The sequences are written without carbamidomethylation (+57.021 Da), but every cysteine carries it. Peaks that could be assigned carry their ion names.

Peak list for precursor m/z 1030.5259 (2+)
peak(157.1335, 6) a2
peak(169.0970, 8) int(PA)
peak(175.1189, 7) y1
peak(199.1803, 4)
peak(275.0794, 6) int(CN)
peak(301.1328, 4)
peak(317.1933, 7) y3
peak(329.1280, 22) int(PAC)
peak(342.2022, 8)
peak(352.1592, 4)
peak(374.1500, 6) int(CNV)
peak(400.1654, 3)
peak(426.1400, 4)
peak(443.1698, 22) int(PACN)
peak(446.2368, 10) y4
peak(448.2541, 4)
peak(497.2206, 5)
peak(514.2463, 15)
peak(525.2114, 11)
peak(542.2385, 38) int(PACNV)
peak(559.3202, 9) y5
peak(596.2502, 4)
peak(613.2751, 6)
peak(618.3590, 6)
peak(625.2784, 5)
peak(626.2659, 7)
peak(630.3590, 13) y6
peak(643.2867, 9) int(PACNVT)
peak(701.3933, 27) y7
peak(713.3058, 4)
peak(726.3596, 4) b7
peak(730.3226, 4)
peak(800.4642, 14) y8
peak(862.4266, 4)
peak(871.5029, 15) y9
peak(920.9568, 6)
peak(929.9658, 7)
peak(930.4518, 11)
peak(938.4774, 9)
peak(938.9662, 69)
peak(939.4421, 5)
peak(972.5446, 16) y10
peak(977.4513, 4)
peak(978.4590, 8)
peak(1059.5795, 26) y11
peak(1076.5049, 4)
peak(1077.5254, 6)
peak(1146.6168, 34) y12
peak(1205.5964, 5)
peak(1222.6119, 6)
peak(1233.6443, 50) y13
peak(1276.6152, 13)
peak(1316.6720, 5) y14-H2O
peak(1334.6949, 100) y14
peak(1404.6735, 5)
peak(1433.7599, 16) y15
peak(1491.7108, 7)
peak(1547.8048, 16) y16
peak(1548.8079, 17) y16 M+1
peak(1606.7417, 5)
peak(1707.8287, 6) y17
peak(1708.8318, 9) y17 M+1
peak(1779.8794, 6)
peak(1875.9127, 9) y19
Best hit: AIPACNVTSSSTAVAALEAAR 0.99
Calculated mass: 2059.0368 Da | Bonds covered: 17 of 20 | From protein: Fructose-bisphosphate aldolase (SMACR_08213, A0A8S8ZDL3) | Precursor neutral mass: 2059.037 Da

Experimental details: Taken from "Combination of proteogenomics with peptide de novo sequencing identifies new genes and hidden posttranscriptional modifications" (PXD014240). Organism of origin: Sordaria macrospora. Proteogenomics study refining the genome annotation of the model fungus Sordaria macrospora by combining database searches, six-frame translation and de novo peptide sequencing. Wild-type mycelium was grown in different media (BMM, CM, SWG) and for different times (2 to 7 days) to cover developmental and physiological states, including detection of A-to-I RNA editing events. Recorded for this sample: strain: R19027 (wild type); genotype: wild type; genome: PRJNA391581; material: mycelium; time: 7 days; medium: BMM liquid medium; method: trypsin digestion, pH 8. Enzymatic digestion was performed using trypsin.